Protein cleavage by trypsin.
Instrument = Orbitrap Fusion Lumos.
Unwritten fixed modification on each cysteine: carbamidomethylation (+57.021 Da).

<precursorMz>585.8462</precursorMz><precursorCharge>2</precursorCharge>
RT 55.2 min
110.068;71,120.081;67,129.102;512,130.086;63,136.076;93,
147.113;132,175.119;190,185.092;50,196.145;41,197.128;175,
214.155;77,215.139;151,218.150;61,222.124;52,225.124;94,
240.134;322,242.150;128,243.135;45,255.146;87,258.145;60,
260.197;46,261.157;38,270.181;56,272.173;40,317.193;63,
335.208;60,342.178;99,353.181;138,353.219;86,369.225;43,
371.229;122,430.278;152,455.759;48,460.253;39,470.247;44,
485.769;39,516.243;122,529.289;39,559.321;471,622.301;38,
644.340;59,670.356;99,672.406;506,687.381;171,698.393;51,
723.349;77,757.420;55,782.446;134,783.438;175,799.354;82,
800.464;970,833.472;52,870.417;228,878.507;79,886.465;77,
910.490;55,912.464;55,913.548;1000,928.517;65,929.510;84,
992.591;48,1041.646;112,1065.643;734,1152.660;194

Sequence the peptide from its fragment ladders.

In neutral form, the 2+ precursor at m/z 585.8462 has a mass of 1169.678 Da.

y series (read from the C-terminus; start 19.018, water plus a proton):
y1 175.119: +156.101 = R
y3 317.193: +142.074 = a mass that would fit A + A
y4 430.278: +113.085 = L/I
y5 559.321: +129.043 = E
y6 672.406: +113.085 = L/I
y7 800.464: +128.058 = Q
y8 913.548: +113.084 = L/I
y9 1041.646: +128.098 = K
Step from the final y ion to the whole peptide (MH+): 129.04 = E

The b series goes from the N-terminus, and its starting value is a proton (1.007):
b2 258.145: +257.138 = a gap that could be E + K, or R + T
b3 371.229: +113.084 = L/I

These singly charged ions give only part of the sequence: EKLQLEL(142.074 Da)R. L stands for leucine or isoleucine, which have the same mass.

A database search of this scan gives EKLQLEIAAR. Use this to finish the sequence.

142.074 Da is AA, whose residues add up to 142.074.
Calculated mass 1169.677 Da; observed 1169.678 Da.

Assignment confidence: near certain
Identified fragments: 175.119 = y1; 214.155 = internal-LQ-CO; 215.139 = internal-LE-CO; 225.124 = internal-LE-H2O; 240.134 = b2-H2O; 242.150 = internal-LQ; 243.135 = internal-LE; 258.145 = b2; 317.193 = y3; 353.219 = b3-H2O; 371.229 = b3; 430.278 = y4; 559.321 = y5; 672.406 = y6; 782.446 = y7-H2O; 783.438 = y7-NH3; 800.464 = y7; 913.548 = y8; 1041.646 = y9